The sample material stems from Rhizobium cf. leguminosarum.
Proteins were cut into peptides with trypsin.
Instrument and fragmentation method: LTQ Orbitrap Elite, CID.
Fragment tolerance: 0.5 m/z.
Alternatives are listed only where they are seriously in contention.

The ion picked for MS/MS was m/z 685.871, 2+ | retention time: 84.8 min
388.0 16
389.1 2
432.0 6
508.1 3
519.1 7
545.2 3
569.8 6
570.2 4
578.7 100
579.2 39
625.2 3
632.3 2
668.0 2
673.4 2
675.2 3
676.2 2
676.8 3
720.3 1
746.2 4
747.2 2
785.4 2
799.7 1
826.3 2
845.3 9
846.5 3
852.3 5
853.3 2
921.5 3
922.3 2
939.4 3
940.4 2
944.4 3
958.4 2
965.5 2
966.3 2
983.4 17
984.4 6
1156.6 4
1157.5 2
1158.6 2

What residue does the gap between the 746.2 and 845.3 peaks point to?
For a gap of 99.1, the match is valine (V), with residue mass 99.1.

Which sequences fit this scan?
#1 DVPTIVNLMPSGK (99%)

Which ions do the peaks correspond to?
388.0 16 y4
389.1 2 y4 iso1
432.0 6 unknown
508.1 3 b5-H2O
519.1 7 y5
545.2 3 unknown
569.8 6 y11-H2O 2+
570.2 4 unknown
578.7 100 y11 2+
579.2 39 unknown
625.2 3 b6
632.3 2 unknown
668.0 2 unknown
673.4 2 unknown
675.2 3 unknown
676.2 2 unknown
676.8 3 precursor-H2O 2+
720.3 1 unknown
746.2 4 y7
747.2 2 y7 iso1
785.4 2 unknown
799.7 1 unknown
826.3 2 unknown
845.3 9 y8
846.5 3 unknown
852.3 5 b8
853.3 2 b8 iso1
921.5 3 unknown
922.3 2 unknown
939.4 3 unknown
940.4 2 unknown
944.4 3 unknown
958.4 2 unknown
965.5 2 unknown
966.3 2 unknown
983.4 17 b9
984.4 6 b9 iso1
1156.6 4 y11
1157.5 2 y11 iso1
1158.6 2 unknown

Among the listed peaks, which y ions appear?
y4, y5, y7, y8 and y11.

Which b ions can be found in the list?
b6, b8 and b9.

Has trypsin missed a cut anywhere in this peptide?
Zero.

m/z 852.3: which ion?
m/z 852.3 is assigned as b8, that is, the first 8 residues (DVPTIVNL), charge 1+.